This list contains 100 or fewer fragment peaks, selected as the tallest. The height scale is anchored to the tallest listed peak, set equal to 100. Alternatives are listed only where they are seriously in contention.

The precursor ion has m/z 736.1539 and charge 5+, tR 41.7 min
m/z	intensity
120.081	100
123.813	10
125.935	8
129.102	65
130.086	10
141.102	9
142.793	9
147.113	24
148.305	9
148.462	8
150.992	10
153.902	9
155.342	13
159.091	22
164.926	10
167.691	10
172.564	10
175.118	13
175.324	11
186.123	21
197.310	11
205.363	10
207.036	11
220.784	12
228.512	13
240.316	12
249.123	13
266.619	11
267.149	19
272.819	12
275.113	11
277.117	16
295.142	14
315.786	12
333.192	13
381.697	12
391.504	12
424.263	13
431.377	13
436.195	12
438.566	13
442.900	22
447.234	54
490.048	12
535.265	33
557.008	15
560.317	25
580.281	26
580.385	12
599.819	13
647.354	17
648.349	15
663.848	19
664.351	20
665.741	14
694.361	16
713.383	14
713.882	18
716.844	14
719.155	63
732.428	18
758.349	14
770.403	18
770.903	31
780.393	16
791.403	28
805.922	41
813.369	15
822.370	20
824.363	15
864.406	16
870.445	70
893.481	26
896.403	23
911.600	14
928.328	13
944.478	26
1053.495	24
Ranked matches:
1) GKEQHVTIPAHQVNAEFFEEGKM[Oxidation]FDGSSIGGWK (almost certain, 99%)
Mods: oxidation on M23; Elemental formula: C164H242N44O51S; Precursor error: -2.3 ppm; Protein's organism: Escherichia coli; Observed mass: 3675.733 Da; Order not shown by the fragments: G1-K2, E3-H5, V6-T7, A10-H11, E19-M23, F24-D25, G26-S27
Peak annotations: 147.113: y1 +K, 333.192: y2 +W, 447.234: y4 +GG, 560.317: y5 +I, 647.354: y6 +S, 791.403: y8 +GS, 1053.495: y10 +FD, 822.370: y15(2+), 896.403: y24(3+), 186.123: b2 +GK, 580.281: b5 +EQH, 780.393: b7 +VT, 893.481: b8 +I, 599.819: b11(2+) +PAH, 663.848: b12(2+) +Q, 442.900: b12(3+), 713.383: b13(2+) +V, 770.403: b14(2+) +N, 805.922: b15(2+) +A, 870.445: b16(2+) +E, 129.102: y1-H2O, 130.086: y1-NH3, 813.369: y15-H2O(2+), 381.697: b7-H2O(2+), 249.123: internal-EF-CO, 267.149: internal-FF-CO, 277.117: internal-EF, 295.142: internal-FF, 120.081: immonium F, 159.091: immonium W, 664.351: b12(2+) isotope, 713.882: b13(2+) isotope, 770.903: b14(2+) isotope

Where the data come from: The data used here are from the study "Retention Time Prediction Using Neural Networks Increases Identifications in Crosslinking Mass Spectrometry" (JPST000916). Derived from Escherichia coli. Sample conditions: material: Fanconi anaemia monoubiquitin ligase complex; extract: SCX fractionation; fraction: SCX 25 to 28. The proteins were cleaved with trypsin. Measured on Q Exactive.